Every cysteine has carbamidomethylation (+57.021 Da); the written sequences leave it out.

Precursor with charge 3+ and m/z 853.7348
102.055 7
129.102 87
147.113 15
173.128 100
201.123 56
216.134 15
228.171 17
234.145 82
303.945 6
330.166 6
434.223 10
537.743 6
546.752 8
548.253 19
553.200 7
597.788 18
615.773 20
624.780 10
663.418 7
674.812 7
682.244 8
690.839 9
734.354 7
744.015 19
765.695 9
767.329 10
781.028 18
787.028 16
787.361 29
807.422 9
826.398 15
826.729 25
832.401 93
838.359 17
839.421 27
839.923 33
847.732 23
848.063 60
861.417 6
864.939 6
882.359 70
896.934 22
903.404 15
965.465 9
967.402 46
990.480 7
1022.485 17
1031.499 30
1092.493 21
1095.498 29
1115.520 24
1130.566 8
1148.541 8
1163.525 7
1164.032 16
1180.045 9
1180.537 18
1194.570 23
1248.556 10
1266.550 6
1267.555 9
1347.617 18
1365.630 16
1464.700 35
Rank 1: SLEGENHDPLSSVVKEEQM(ox)AESK
Posterior probability: 99%
Lower-ranked matches: -
Modified residues: oxidation on M19 | Formula: C105H171N29O43S | Precursor mass error: +0.8 ppm | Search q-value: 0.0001 | Measured neutral mass: 2558.183 Da
Interpreted peaks: immonium E at 102.055, y1-H2O at 129.102, y1 at 147.113, a2 at 173.128, b2 at 201.123, y2-H2O at 216.134, int. VK at 228.171, y2 at 234.145, b3 at 330.166, y4 at 434.223, b10-H2O++ at 537.743, b10++ at 546.752, y9++ at 548.253, y10++ at 597.788, b12-H2O++ at 624.780, y12++ at 690.839, y13++ at 734.354, y20+++ at 744.015, b7 at 767.329, y21+++ at 787.028, y21+++ M+1 at 787.361, y15-CH4SO++ at 807.422, precursor-CH4SO+++ at 832.401, y7 at 838.359, y15++ at 839.421, y15++ M+1 at 839.923, precursor-H2O+++ at 847.732, precursor-NH3+++ at 848.063, b16++ at 861.417, y16-CH4SO++ at 864.939, b8 at 882.359, y16++ at 896.934, y8-CH4SO at 903.404, y17++ at 965.465, y8 at 967.402, y18-CH4SO++ at 990.480, y18++ at 1022.485, y9-CH4SO at 1031.499, b10 at 1092.493, y9 at 1095.498, y20++ at 1115.520, y10-CH4SO at 1130.566, b21++ at 1163.525, b21++ M+1 at 1164.032, y21++ at 1180.045, y21++ M+1 at 1180.537, y10 at 1194.570, b12-H2O at 1248.556, b12 at 1266.550, b13-H2O at 1347.617, b13 at 1365.630, b14 at 1464.700

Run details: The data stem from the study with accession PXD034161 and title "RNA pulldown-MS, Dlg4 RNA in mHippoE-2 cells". Biological source: Mus musculus. The sample: strain: mHippoE-2; material: hippocampal cell line lysate; extract: RNA pulldown, streptavidin-agarose, biotin elution. The peptides result from digestion with trypsin. Run on Q Exactive HF.